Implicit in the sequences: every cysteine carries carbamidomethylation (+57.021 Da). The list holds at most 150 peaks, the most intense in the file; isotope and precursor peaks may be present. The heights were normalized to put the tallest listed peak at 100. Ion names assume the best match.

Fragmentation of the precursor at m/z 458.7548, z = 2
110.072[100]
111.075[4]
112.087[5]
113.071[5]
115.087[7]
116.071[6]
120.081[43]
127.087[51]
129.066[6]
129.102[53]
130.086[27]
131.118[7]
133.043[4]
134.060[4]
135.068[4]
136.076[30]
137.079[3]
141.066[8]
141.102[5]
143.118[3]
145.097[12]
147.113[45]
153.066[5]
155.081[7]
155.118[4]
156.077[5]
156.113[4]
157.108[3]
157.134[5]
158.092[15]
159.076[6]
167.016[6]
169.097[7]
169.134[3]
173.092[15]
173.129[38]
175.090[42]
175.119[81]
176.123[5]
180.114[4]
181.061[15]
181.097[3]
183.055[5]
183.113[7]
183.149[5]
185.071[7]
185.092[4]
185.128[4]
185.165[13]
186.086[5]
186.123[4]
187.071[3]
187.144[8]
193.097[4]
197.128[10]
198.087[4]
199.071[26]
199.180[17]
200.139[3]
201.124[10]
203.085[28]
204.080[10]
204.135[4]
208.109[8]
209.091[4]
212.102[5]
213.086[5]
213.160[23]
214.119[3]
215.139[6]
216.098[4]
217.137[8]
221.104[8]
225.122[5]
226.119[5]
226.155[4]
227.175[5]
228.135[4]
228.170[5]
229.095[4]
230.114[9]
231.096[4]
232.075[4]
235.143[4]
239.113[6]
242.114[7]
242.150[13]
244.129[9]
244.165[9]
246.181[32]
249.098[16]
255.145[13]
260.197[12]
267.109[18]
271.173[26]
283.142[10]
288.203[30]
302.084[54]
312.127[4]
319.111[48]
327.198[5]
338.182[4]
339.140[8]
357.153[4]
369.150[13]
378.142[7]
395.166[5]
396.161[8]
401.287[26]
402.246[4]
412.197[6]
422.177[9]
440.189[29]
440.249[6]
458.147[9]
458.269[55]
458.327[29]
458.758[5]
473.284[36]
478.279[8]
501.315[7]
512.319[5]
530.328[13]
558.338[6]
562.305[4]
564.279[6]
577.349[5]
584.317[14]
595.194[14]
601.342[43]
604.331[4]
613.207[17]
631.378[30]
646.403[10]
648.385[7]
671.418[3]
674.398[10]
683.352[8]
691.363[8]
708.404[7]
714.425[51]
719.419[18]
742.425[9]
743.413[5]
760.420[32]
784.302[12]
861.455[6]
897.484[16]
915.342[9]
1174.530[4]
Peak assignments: 112.087 [imm R-NH3], 157.108 [y1-H2O], 158.092 [y1-NH3], 175.090 [a2], 175.119 [y1], 176.123 [y1 iso1], 203.085 [b2], 271.173 [y2-NH3], 288.203 [y2], 402.246 [y3], 458.758 [precursor^2], 473.284 [y4], 584.317 [y5-NH3], 601.342 [y5], 714.425 [y6]
Possible sequences:
1. AMLQANIR, probability 98%
Modified residues: none
Molecular formula: C38H69N13O11S
Calculated mass: 915.4960 Da
Residues whose order the peaks leave open: A1-M2

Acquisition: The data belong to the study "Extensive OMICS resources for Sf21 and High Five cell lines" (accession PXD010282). Species in the dataset: Spodoptera frugiperda and Trichoplusia ni. Sample conditions: strain: Sf21; material: cells; extract: tryptic peptides, high pH reversed-phase prefractionated; method: MaxQuant Andromeda peak list, HCD FTMS. The proteins underwent trypsin digestion. Peaks come from MaxQuant's processed lists, in which most multiply charged fragments are given as 1+.